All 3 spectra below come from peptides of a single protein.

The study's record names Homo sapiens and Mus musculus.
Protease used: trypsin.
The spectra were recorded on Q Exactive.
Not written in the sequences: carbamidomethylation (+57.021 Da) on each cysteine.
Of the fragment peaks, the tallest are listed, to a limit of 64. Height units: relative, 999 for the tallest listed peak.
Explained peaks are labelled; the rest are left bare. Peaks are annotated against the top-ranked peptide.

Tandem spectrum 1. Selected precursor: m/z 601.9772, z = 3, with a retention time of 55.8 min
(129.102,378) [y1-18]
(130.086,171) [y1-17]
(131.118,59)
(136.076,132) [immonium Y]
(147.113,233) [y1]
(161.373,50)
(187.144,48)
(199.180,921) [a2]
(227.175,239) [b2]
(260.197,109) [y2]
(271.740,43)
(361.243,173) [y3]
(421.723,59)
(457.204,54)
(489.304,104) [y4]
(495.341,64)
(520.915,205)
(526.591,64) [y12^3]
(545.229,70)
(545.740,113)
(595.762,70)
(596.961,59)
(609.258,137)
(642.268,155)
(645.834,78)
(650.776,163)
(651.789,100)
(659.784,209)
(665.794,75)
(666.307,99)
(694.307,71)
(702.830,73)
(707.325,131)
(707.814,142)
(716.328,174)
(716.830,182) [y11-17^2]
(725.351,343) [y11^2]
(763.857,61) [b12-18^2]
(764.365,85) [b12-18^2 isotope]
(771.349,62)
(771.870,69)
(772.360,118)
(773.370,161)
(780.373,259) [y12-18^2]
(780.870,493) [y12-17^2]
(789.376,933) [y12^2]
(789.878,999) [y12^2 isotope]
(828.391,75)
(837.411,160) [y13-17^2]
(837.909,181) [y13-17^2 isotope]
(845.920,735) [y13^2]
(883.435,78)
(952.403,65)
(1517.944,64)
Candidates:
1. ILQCYRENTHQTLK, 99%

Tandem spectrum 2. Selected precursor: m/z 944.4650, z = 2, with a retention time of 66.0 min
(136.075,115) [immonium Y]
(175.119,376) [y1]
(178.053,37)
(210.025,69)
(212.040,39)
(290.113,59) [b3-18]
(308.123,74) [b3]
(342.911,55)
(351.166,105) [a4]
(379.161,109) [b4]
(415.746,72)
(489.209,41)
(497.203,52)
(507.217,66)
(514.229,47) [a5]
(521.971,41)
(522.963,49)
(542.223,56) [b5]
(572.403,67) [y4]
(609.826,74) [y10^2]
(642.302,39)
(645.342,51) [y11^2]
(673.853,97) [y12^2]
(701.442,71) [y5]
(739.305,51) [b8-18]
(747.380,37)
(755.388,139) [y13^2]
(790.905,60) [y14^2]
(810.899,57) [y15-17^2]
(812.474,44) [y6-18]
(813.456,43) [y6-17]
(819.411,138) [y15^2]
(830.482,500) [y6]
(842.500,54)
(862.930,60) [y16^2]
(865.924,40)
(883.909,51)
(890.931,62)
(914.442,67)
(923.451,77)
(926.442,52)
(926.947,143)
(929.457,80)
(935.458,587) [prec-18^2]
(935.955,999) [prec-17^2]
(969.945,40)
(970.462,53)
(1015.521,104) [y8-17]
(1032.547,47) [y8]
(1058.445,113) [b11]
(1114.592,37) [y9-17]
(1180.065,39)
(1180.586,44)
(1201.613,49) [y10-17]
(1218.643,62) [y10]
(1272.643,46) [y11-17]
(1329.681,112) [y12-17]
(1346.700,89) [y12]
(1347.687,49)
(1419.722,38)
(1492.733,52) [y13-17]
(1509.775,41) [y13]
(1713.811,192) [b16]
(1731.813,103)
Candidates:
1. YSGAYGASVSDEELKRR, 99%

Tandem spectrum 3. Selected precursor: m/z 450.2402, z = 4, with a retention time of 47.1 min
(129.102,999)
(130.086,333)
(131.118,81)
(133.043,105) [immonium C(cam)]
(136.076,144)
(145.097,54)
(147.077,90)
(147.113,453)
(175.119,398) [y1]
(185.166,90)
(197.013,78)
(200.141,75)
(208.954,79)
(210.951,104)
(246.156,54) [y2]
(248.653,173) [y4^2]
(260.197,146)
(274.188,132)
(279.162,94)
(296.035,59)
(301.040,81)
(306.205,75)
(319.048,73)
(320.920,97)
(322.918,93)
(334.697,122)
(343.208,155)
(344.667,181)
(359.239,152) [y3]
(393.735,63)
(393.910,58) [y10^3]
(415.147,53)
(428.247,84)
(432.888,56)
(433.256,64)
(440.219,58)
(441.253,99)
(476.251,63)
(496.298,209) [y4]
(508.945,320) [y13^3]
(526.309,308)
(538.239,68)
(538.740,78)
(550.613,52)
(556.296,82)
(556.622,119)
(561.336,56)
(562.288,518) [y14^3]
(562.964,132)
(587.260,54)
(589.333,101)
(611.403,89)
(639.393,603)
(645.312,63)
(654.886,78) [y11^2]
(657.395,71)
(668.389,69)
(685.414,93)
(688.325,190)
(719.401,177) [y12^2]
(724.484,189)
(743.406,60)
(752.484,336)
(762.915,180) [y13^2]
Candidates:
1. ICSEEERAKAKHLAR, 99%

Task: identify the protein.
MICOS complex subunit MIC19 (CHCHD3, Q9NX63, Homo sapiens).

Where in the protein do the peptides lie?
YSGAYGASVSDEELKRR (49-65), ICSEEERAKAKHLAR (111-125), ILQCYRENTHQTLK (190-203).

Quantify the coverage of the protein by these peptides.
They cover 20% of the protein, 46 of its 227 residues.